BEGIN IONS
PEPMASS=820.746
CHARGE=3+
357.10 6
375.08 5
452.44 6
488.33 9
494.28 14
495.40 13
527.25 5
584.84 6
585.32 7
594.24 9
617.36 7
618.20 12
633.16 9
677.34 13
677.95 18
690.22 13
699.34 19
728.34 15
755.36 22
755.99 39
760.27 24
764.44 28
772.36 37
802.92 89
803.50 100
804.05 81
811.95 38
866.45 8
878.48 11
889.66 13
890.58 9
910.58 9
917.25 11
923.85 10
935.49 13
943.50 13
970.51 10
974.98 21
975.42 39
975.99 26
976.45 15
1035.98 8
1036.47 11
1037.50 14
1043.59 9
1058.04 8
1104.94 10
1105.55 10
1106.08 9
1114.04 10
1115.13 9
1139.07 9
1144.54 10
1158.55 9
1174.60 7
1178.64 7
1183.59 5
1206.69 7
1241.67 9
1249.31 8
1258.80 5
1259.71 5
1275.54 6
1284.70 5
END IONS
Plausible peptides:
1. M(+15.99)NILQNFQYNDQINTIFLSK: good
PTMs: oxidation on M1
Chemical formula: C110H170N28O34S
Calculated monoisotopic mass: 2459.2155 Da
Protein: General transcription and DNA repair factor IIH helicase/translocase subunit XPB/SSL2 (SSL2, Q00578)
Position in protein: 637-656
Taxon: Saccharomyces cerevisiae
Neutral mass: 2459.216 Da
Order not fixed by the main ion series: M1-I3, Q5-Q8, Y9-N10, I13-I16, F17-L18, S19-K20
Peak assignments: b3-H2O at 357.10, b3 at 375.08, b4 at 488.33, y4 at 494.28, b11++ at 699.34, y12++ at 728.34, y8 at 935.49, b16-H2O++ at 974.98, y17++ at 1043.59, b18++ at 1114.04, y10 at 1178.64

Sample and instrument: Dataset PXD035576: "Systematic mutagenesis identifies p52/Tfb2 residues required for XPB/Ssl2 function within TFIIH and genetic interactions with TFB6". The sample was prepared from Saccharomyces cerevisiae. Experimental condition: material: Rad3-protein A immunoprecipitate (TFIIH) from whole-cell extract; medium: CSM minus leucine; extract: IgG pull-down, TEV elution, trypsin digest. Digestion of the proteins employed trypsin. The measurements were made on Orbitrap Eclipse. Fragment m/z values are accurate only to about 0.5.